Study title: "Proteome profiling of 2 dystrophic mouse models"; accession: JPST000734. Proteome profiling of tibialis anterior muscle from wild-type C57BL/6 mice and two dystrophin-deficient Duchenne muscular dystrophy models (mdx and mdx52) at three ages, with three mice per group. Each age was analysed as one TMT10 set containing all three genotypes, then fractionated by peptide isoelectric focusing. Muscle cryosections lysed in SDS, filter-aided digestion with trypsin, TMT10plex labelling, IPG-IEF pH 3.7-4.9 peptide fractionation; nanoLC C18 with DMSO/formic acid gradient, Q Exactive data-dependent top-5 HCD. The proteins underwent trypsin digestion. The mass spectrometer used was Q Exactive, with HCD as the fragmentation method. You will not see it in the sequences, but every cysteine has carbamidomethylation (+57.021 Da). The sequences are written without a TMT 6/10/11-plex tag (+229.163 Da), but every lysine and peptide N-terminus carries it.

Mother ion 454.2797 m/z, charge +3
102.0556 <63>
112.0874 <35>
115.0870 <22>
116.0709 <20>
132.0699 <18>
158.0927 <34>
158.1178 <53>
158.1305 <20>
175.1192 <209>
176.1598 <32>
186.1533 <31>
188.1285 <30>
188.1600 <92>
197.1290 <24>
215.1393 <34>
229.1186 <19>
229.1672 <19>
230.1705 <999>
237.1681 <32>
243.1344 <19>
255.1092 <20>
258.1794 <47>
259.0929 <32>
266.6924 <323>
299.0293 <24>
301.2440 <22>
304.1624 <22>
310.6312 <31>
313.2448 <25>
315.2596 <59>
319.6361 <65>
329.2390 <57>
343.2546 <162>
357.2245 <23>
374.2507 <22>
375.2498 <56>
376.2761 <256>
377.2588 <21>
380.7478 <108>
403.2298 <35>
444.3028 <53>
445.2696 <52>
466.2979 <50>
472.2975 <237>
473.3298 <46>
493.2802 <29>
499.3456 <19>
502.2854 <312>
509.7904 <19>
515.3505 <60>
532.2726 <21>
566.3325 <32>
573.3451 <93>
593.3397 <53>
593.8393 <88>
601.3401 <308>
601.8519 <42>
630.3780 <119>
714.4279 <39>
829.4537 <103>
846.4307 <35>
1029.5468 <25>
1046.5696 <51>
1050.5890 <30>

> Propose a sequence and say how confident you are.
{"LEEIDRK": 0.98}

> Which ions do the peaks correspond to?
102.0556 is immonium E, 112.0874 is immonium R-NH3, 215.1393 is internal EI-CO, 229.1186 is internal ID, 230.1705 is intact tag, 243.1344 is internal EI, 258.1794 is y2-NH3^2, 259.0929 is internal EE, 266.6924 is y2^2, 315.2596 is a1, 343.2546 is b1, 376.2761 is y1, 380.7478 is y4^2, 444.3028 is a2, 445.2696 is y5^2, 472.2975 is b2, 493.2802 is b6^2, 509.7904 is y6^2, 515.3505 is y2-NH3, 573.3451 is a3, 601.3401 is b3, 630.3780 is y3-NH3, 714.4279 is b4, 829.4537 is b5

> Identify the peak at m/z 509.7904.
m/z 509.7904 is identified as y6^2, representing the last 6 residues (EEIDRK), charge 2+.

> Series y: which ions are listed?
y1, y2, y4, y5 and y6.

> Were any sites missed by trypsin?
1: after R6.

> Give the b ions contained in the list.
b1, b2, b3, b4, b5 and b6.